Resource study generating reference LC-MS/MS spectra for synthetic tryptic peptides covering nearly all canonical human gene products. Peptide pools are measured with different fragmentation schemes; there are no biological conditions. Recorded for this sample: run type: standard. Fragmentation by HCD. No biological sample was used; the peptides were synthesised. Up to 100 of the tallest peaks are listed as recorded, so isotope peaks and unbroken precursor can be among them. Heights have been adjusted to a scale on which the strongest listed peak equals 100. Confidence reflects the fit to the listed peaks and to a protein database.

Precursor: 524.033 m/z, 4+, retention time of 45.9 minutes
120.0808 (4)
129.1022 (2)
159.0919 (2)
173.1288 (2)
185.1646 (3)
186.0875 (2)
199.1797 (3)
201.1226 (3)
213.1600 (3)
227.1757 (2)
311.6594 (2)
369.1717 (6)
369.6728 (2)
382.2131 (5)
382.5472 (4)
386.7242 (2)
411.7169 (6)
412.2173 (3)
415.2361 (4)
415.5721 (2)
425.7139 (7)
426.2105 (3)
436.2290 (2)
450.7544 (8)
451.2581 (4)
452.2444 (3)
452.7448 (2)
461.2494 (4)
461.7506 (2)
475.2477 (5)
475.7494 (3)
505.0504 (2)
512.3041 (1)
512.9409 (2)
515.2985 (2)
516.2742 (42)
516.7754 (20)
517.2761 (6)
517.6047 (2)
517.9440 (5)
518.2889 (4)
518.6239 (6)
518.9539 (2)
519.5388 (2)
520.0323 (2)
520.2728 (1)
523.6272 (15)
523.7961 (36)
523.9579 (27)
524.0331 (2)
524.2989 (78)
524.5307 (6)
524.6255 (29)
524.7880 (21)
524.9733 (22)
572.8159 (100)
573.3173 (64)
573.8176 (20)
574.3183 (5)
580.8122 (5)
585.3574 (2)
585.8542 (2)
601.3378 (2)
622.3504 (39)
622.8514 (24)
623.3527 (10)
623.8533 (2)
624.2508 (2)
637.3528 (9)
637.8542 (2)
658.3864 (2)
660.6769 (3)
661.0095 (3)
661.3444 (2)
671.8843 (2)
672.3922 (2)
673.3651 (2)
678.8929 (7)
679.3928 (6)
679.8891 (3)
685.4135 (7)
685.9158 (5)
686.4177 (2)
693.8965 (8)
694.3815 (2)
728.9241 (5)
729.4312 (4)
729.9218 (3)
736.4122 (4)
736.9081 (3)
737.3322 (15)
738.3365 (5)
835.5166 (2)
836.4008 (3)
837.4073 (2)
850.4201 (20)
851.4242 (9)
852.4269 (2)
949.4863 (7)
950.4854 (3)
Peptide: INHAWDLVLMQAREQLR (confidence 0.99)
PTMs: none
Calculated mass: 2092.1000 Da
Intensity explained: 56%
Measured neutral mass: 2092.103 Da
Order taken from the database: N2-A4, A12-R17
Assignments:
159.0919 immonium W
185.1646 internal LV-CO
213.1600 internal LV
311.6594 b5++
369.1717 b6++
369.6728 b6++ isotope
382.2131 y9+++
382.5472 y9+++ isotope
386.7242 y6++
415.2361 y10+++
415.5721 y10+++ isotope
425.7139 b7++
436.2290 b4
450.7544 y7++
451.2581 y7++ isotope
475.2477 b8++
475.7494 b8++ isotope
516.2742 y8++
516.7754 y8++ isotope
517.2761 y8++ 2nd isotope
524.0331 prec++++
572.8159 y9++
573.3173 y9++ isotope
573.8176 y9++ 2nd isotope
574.3183 y9++ 3rd isotope
622.3504 y10++
622.8514 y10++ isotope
623.3527 y10++ 2nd isotope
623.8533 y10++ 3rd isotope
660.6769 y16+++
661.0095 y16+++ isotope
661.3444 y16+++ 2nd isotope
678.8929 y11++
679.3928 y11++ isotope
679.8891 y11++ 2nd isotope
736.4122 y12++
736.9081 y12++ isotope
737.3322 b6
738.3365 b6 isotope
850.4201 b7
851.4242 b7 isotope
852.4269 b7 2nd isotope
949.4863 b8
950.4854 b8 isotope